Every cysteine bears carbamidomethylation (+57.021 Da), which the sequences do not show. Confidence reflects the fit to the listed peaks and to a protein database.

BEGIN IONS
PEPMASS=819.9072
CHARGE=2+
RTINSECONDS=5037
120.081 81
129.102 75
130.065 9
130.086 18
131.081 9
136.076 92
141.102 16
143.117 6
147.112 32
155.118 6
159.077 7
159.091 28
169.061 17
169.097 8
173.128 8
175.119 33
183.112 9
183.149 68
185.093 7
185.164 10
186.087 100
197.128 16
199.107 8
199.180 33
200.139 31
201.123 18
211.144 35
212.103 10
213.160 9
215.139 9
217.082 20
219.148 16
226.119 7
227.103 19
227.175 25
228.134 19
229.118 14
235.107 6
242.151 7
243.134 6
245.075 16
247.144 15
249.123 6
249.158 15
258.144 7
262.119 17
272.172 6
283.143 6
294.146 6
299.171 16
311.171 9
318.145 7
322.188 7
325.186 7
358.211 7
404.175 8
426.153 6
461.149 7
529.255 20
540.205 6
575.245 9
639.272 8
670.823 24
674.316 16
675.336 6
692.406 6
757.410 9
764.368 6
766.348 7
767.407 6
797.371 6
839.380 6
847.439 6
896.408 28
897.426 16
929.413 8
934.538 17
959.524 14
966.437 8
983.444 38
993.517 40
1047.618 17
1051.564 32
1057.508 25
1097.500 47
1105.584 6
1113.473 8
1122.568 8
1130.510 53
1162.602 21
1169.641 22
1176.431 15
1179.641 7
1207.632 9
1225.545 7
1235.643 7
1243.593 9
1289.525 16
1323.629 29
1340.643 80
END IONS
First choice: DESEMLEIIKEFR 90%
Calculated mass: 1637.7971 Da; Explained intensity: 11%; Bond coverage: 7 of 12; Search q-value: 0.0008
Peak assignments: {"y1": 175.12, "y2": 322.19, "y5": 692.41, "y7": 934.54, "y8": 1047.62, "b2": 245.08, "b4": 461.15, "a2": 217.08, "imm F": 120.08}

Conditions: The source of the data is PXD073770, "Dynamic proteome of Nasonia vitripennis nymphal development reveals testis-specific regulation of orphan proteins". Organism of origin: Nasonia vitripennis. enzyme=trypsin. The instrument was Q Exactive HF.